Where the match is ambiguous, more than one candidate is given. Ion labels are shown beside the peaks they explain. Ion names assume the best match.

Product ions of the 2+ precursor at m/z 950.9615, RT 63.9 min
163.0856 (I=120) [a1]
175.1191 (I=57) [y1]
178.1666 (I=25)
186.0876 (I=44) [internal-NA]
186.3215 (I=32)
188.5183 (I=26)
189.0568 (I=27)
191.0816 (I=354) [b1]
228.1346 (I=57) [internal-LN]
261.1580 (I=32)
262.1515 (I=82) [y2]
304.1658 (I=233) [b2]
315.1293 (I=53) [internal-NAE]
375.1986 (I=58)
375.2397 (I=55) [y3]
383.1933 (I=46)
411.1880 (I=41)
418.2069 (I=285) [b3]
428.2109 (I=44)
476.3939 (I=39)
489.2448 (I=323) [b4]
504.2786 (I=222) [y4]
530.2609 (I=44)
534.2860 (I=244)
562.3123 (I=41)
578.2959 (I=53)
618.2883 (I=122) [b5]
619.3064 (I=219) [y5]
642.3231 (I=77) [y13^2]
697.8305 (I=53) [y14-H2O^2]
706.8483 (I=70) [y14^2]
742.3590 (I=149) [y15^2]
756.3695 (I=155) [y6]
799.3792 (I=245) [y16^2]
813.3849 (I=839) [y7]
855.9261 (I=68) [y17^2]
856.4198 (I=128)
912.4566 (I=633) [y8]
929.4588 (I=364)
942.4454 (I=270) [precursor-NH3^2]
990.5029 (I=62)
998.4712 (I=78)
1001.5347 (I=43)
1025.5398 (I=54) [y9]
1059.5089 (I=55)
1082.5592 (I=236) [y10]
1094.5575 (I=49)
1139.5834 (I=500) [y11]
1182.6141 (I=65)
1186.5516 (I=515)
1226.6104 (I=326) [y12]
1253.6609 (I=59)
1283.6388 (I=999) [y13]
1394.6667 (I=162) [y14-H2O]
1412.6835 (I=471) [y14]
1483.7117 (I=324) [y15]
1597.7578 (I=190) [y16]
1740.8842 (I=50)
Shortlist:
- (carb)-FLNAEGSGGIVGHDEISR - 99%
Mods: carbamylation on the N-terminus; Formula: C80H125N25O29; Error: +0.5 ppm; Species: Homo sapiens; Order not shown by the fragments: none

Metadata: Taxon: Homo sapiens. Sample conditions: strain: U2OS; treatment: hydroxyurea; time: 24 h; extract: His10-SUMO-2 conjugate purification (denaturing). Digestion of the proteins employed trypsin. Fragmentation method: HCD.